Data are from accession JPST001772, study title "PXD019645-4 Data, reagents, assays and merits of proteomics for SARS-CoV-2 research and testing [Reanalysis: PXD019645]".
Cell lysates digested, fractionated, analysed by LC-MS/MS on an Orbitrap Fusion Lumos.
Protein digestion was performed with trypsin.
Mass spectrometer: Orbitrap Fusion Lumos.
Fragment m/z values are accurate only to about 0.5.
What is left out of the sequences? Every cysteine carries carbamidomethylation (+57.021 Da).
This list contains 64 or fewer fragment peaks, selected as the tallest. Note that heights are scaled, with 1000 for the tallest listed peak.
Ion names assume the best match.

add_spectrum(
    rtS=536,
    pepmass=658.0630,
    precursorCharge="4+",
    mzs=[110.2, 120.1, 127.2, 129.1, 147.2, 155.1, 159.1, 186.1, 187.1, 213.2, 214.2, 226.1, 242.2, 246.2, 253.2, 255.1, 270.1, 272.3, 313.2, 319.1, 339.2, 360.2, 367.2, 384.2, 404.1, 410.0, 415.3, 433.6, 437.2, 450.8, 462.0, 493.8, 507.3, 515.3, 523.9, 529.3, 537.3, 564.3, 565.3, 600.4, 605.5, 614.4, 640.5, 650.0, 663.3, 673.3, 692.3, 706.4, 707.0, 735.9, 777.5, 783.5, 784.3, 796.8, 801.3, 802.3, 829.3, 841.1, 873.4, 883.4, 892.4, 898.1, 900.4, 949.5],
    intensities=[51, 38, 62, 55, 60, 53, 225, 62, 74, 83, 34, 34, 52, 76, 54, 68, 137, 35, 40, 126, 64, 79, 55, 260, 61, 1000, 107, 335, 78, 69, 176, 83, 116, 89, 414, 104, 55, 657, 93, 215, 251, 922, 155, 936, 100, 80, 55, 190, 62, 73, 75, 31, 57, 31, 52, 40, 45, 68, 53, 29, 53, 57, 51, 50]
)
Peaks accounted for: {"y6": 614.4, "b6": 829.3, "b6++": 415.3, "b8++": 515.3, "b11++": 650.0, "b12++": 706.4, "b2-NH3": 213.2, "Imm-W": 159.1}
Proposed peptides:
- NDYSYWLSTPALMPMNMAPITGR - about even
Neutral mass: 2628.223 Da